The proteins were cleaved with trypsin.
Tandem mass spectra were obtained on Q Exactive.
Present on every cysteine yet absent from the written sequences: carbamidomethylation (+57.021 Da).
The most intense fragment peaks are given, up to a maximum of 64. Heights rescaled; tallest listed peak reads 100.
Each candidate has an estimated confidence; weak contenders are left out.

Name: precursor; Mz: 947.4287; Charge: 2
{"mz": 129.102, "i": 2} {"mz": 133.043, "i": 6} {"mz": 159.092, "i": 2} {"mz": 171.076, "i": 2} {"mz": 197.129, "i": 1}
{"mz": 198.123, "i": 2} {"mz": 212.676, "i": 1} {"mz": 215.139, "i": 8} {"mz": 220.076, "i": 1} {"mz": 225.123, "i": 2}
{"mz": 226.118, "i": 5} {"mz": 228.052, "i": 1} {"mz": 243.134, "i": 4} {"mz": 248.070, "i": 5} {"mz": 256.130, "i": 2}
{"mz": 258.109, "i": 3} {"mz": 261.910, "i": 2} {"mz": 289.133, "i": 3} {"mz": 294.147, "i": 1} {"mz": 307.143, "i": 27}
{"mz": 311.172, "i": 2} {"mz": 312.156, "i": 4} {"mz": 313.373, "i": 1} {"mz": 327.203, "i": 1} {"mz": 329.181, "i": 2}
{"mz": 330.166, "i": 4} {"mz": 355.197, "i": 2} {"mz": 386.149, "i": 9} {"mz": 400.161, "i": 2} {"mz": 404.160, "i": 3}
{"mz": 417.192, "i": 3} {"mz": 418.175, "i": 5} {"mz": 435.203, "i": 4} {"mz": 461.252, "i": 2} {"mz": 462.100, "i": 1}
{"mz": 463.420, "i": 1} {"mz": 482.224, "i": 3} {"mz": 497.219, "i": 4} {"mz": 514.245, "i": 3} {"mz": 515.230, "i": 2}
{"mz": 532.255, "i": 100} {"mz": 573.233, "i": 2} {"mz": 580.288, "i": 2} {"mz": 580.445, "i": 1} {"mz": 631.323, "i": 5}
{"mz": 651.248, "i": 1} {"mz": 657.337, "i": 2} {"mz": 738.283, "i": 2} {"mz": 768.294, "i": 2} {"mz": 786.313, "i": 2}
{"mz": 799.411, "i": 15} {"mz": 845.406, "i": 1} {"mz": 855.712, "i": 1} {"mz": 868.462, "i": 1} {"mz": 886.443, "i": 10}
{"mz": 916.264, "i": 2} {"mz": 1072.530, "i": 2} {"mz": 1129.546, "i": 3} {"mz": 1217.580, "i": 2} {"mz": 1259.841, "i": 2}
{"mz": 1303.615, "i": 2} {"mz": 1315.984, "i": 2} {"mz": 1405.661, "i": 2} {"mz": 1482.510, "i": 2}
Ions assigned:
* 307.143 = y2+ +CK
* 435.203 = y3+ +Q
* 532.255 = y4+ +P
* 631.323 = y5+ +V
* 799.411 = y7+ +PA
* 886.443 = y8+ +S
* 1072.530 = y9+ +W
* 1129.546 = y10+ +G
* 1303.615 = y12+ +SS
* 243.134 = b2+ +EL
* 330.166 = b3+ +S
* 129.102 = y1-H2O+
* 289.133 = y2-H2O+
* 417.192 = y3-H2O+
* 418.175 = y3-NH3+
* 514.245 = y4-H2O+
* 515.230 = y4-NH3+
* 225.123 = b2-H2O+
* 312.156 = b3-H2O+
* 573.233 = b5-H2O+
* 215.139 = a2+
* 197.129 = int VP
* 198.123 = int PQ-CO
* 220.076 = int SC-CO
* 226.118 = int PQ
* 248.070 = int SC
* 256.130 = int SPA
* 355.197 = int SPAV
* 386.149 = int PQC
* 133.043 = immonium C(cam)
* 159.092 = immonium W
ID: ELSCTSSGWSPAVPQCK 0.99
Mods: only the fixed ones
Molecular formula: C79H124N22O28S2
Calculated monoisotopic mass: 1892.8397 Da
Intensity explained: 80%
Precursor neutral mass: 1892.843 Da